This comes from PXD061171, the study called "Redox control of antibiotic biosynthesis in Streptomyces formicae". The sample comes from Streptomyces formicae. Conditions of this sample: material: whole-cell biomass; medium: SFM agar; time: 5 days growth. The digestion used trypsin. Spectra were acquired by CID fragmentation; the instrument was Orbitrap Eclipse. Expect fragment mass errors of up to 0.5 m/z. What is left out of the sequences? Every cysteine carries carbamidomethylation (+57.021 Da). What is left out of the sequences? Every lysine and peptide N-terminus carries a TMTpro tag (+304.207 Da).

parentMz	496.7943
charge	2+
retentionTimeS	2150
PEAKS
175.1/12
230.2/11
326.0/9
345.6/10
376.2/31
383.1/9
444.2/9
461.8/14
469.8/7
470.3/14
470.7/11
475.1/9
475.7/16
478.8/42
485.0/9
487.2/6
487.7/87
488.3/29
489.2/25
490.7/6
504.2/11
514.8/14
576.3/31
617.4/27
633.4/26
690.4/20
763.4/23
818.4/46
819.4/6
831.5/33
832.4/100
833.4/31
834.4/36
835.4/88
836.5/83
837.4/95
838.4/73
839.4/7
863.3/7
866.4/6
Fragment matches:
y1 +R: 175.1
y5: 504.2
y6 +L: 617.4
b1 +A: 376.2
b3 +LS: 576.3
b4 +G: 633.4
b5 +G: 690.4
b6 +Q: 818.4
y5-NH3: 487.2
p-H2O²⁺: 487.7
b6+i: 819.4
Proposed sequence: ALSGGQR
Certainty: 0.99
Mods: only the fixed ones; Precursor error: +0.5 ppm; Share of listed intensity explained: 27%; Precursor neutral mass: 991.574 Da